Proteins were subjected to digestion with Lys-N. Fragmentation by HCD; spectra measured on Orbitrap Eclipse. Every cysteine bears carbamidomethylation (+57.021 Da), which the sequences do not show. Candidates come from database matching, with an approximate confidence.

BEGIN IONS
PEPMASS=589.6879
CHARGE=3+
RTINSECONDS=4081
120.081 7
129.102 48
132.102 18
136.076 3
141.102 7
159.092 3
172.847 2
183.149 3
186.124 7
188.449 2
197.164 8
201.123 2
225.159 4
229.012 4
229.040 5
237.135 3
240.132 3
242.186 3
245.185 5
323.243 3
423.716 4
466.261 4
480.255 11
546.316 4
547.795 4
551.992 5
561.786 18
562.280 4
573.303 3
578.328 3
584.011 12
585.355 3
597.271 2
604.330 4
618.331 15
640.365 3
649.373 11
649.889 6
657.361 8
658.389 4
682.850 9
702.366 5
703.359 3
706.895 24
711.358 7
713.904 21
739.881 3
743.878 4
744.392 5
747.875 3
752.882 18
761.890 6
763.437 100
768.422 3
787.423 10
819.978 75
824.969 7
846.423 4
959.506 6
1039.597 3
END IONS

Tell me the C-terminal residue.
Residue: leucine or isoleucine (L/I).

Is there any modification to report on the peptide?
Nope.

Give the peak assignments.
y1 +I: 132.102
y6: 658.389
y7 +E: 787.423
y10 2+ +LRI: 585.355
y11 2+ +Q: 649.373
y12 2+ +E: 713.904
y13 2+ +V: 763.437
y14 2+ +L: 819.978
b2 +KL: 242.186
y9-NH3: 1039.597
b2-NH3: 225.159
b3-H2O: 323.243
precursor-NH3 3+: 584.011

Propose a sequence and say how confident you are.
#1 KLVEQLRIEAGIERI	very high

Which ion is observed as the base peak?
The ion y13 2+ accounts for m/z 763.437: the last 13 residues (VEQLRIEAGIERI), charge 2+.

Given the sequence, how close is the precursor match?
+0.3 ppm, based on a calculated m/z of 589.6877.